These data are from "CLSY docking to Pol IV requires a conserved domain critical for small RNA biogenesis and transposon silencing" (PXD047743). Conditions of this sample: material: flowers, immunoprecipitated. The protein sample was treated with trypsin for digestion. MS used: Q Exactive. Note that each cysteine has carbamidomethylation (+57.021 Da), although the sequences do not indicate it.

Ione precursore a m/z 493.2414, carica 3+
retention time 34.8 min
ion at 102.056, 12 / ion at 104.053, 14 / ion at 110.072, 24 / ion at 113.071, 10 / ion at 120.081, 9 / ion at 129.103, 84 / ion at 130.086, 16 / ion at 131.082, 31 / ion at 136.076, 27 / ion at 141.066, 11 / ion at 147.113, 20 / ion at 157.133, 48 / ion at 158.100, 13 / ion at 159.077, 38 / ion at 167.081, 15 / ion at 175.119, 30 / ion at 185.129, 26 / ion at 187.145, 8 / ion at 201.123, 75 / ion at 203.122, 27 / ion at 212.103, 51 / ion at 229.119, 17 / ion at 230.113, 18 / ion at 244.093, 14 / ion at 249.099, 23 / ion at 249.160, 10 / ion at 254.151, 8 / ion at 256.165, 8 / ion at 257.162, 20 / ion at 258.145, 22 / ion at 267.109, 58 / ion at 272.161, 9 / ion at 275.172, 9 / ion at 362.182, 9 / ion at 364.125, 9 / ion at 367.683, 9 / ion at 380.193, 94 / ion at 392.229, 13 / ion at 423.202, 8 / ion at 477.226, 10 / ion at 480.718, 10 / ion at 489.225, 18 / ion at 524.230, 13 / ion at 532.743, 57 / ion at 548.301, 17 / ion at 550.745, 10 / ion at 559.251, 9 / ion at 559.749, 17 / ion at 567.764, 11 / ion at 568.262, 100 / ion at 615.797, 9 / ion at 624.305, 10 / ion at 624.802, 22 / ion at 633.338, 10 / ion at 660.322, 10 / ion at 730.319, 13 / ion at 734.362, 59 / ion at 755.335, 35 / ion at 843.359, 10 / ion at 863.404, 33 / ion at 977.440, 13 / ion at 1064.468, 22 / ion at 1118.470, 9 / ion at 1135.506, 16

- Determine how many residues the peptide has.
  14 residues.

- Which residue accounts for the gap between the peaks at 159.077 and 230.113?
  Between the peaks lies a gap of 71.036, matching alanine (A), for which the residue mass is 71.037.

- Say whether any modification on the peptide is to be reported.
  No, none to report.

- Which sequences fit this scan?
  ASALASNEGENMKR
Assignment confidence: near certain, 99%

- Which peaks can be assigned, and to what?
  568.262 -> y10²⁺, 734.362 -> y6, 532.743 -> y9²⁺, 212.103 -> b3-H2O, 157.133 -> int. AL-CO, 159.077 -> b2, 863.404 -> y7, 131.082 -> a2, 175.119 -> y1, 185.129 -> int. AL, 624.802 -> y11²⁺, 1064.468 -> y9, 489.225 -> y8²⁺, 230.113 -> b3, 548.301 -> y4, 559.749 -> y10-NH3²⁺, 1135.506 -> y10, 104.053 -> imm(M), 244.093 -> int. NE, 977.440 -> y8, 524.230 -> y9-NH3²⁺, 102.056 -> imm(E), 141.066 -> b2-H2O, 480.718 -> y8-NH3²⁺, 660.322 -> y12²⁺, 272.161 -> int. SAL, 1118.470 -> y10-NH3, 367.683 -> y6²⁺, 559.251 -> y10-H2O²⁺, 615.797 -> y11-H2O²⁺, 423.202 -> y7-H2O²⁺, 254.151 -> int. SAL-H2O, 256.165 -> int. ALA

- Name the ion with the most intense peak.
  m/z 568.262 is y10²⁺: the last 10 residues (ASNEGENMKR), charge 2+.